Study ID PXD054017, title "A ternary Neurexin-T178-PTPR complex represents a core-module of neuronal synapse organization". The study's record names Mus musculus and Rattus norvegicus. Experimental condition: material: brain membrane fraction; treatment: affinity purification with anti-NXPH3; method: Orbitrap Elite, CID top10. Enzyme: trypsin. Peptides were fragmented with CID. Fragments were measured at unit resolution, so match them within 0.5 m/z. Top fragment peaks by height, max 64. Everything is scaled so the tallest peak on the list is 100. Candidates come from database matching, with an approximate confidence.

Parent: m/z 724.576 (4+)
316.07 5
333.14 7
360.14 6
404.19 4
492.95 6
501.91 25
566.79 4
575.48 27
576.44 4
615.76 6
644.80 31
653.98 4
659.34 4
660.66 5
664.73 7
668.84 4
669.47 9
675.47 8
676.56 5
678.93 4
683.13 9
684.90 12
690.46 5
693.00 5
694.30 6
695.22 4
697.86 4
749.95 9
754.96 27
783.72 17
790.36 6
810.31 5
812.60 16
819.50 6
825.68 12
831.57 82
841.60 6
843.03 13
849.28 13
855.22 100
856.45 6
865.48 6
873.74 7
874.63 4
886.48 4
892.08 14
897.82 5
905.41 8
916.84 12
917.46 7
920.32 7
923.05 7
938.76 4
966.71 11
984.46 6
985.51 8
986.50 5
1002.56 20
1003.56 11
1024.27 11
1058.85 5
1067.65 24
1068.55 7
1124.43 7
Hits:
* M(ox)GQAGSTISNSHAQ(deam)PFDFPDDSQNAKK, 60%
* M(ox)GQAGSTISN(deam)SHAQPFDFPDDSQNAKK, 40%
Precursor neutral mass: 2894.275 Da
Peak annotations (top candidate): 855.22 = y15^2+ or y24^3+ | 831.57 = y23^3+ | 575.48 = y10^2+ | 754.96 = y13^2+ | 501.91 = y9^2+ | 1067.65 = y19^2+ | 1002.56 = y9 | 783.72 = y21^3+ | 812.60 = y22^3+ | 849.28 = b9 | 916.84 = y26^3+ | 1024.27 = y18^2+ | 966.71 = y17^2+ | 1003.56 = y9 iso1 | 683.13 = y18^3+ | 749.95 = y20^3+ | 905.41 = y8 | 985.51 = y9-NH3 | 675.47 = y6 | 333.14 = b3 | 790.36 = y7 | 984.46 = y9-H2O | 694.30 = b14^2+ | 819.50 = y14^2+ | 316.07 = b3-NH3 | 986.50 = y9-NH3 iso1 | 676.56 = y6 iso1 | 404.19 = b4